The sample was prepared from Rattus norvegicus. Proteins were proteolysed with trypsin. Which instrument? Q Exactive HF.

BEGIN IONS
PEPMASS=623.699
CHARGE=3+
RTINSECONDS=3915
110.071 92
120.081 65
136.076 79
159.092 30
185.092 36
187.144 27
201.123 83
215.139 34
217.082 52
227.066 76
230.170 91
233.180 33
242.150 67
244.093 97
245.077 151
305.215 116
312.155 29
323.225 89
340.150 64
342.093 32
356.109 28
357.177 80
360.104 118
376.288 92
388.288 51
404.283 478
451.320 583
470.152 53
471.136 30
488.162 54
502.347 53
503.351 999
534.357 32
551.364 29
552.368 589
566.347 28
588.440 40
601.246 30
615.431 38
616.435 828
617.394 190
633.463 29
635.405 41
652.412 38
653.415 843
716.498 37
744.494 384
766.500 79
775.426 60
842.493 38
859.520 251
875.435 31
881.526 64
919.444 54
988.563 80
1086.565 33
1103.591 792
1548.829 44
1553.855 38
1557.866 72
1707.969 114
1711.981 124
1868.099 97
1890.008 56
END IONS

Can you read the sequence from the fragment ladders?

The neutral mass calculated from the precursor m/z 623.699 and charge 3+ is 1868.075 Da.

From a start of water plus a proton (19.018), the y ions read from the C-terminal end:
y1 451.320: +432.302 = K(+304.21)
y2 552.368: +101.048 = T
y3 653.415: +101.047 = T
y4 766.500: +113.085 = L/I
y5 881.526: +115.026 = D
Gap from the last y ion to MH+: 987.56 = an open gap

The b series goes from the N-terminus, and its starting value is a proton (1.007):
b1 404.283: +403.276 = V with the terminal +304.21
b2 503.351: +99.068 = V
b3 616.435: +113.084 = L/I
b4 744.494: +128.059 = Q
b5 859.520: +115.026 = D
b6 988.563: +129.043 = E
b7 1103.591: +115.028 = D

(+304.21)-VVLQDEDITTK(+304.21), calculated mass 1868.075 Da, is the peptide that was matched. The ladders do not distinguish L from I.

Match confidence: 0.99
Assigned peaks:
y1: 451.320
y2: 552.368
y3: 653.415
y4: 766.500
y5: 881.526
b1: 404.283
b2: 503.351
b3: 616.435
b4: 744.494
b5: 859.520
b6: 988.563
b7: 1103.591
y2-H2O: 534.357
y3-H2O: 635.405
b5-NH3: 842.493
b7-NH3: 1086.565
a1: 376.288
a3: 588.440
a4: 716.498
int(IT-CO): 187.144
int(IT): 215.139
int(DE-CO): 217.082
int(DE-H2O): 227.066
int(LQ): 242.150
int(QD): 244.093
int(DE): 245.077
int(DED-H2O): 342.093
int(LQD): 357.177
int(DED): 360.104
int(QDED): 488.162
tag ion: 305.215